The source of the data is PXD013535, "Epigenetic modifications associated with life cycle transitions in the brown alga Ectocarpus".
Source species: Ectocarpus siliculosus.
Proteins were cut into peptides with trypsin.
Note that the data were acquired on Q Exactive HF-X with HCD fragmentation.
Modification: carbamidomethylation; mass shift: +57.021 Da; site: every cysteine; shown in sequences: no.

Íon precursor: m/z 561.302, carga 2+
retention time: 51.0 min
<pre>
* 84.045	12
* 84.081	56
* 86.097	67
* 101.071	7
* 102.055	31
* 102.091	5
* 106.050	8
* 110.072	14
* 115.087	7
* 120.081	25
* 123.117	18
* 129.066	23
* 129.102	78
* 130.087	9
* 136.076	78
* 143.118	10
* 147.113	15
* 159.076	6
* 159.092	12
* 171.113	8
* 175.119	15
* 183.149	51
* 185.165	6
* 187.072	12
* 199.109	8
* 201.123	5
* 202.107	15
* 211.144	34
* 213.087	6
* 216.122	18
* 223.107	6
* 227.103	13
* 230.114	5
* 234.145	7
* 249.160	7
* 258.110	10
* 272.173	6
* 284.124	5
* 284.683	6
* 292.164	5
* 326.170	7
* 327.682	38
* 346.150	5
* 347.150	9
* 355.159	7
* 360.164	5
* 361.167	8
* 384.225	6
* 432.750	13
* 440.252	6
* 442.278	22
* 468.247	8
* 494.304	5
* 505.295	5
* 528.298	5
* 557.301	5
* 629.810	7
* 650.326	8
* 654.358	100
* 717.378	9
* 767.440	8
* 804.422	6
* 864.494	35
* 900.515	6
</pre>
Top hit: AGEPLPDGLPR
How sure: secure
Mods: none
Molecular formula: C49H80N14O16
Monoisotopic mass: 1120.5877 Da
Share of listed intensity explained: 41%
Taxon: Ectocarpus siliculosus
Precursor neutral mass: 1120.589 Da
Order not fixed by the main ion series: A1-G2, G8-L9
Ion assignments:
<pre>
* 84.045	12 immonium E-H2O
* 84.081	56 n/a
* 86.097	67 immonium L/I
* 101.071	7 a2
* 102.055	31 immonium E
* 102.091	5 n/a
* 106.050	8 n/a
* 110.072	14 n/a
* 115.087	7 n/a
* 120.081	25 n/a
* 123.117	18 n/a
* 129.066	23 b2
* 129.102	78 n/a
* 130.087	9 n/a
* 136.076	78 n/a
* 143.118	10 n/a
* 147.113	15 n/a
* 159.076	6 n/a
* 159.092	12 n/a
* 171.113	8 n/a
* 175.119	15 y1
* 183.149	51 n/a
* 185.165	6 n/a
* 187.072	12 n/a
* 199.109	8 n/a
* 201.123	5 n/a
* 202.107	15 n/a
* 211.144	34 n/a
* 213.087	6 n/a
* 216.122	18 n/a
* 223.107	6 n/a
* 227.103	13 n/a
* 230.114	5 a3
* 234.145	7 n/a
* 249.160	7 n/a
* 258.110	10 b3
* 272.173	6 y2
* 284.124	5 int GEP
* 284.683	6 n/a
* 292.164	5 n/a
* 326.170	7 int LPD
* 327.682	38 y6++
* 346.150	5 n/a
* 347.150	9 n/a
* 355.159	7 b4
* 360.164	5 n/a
* 361.167	8 n/a
* 384.225	6 y7++
* 432.750	13 y8++
* 440.252	6 a5
* 442.278	22 y4
* 468.247	8 b5
* 494.304	5 n/a
* 505.295	5 n/a
* 528.298	5 n/a
* 557.301	5 y5
* 629.810	7 n/a
* 650.326	8 n/a
* 654.358	100 y6
* 717.378	9 n/a
* 767.440	8 y7
* 804.422	6 n/a
* 864.494	35 y8
* 900.515	6 n/a
</pre>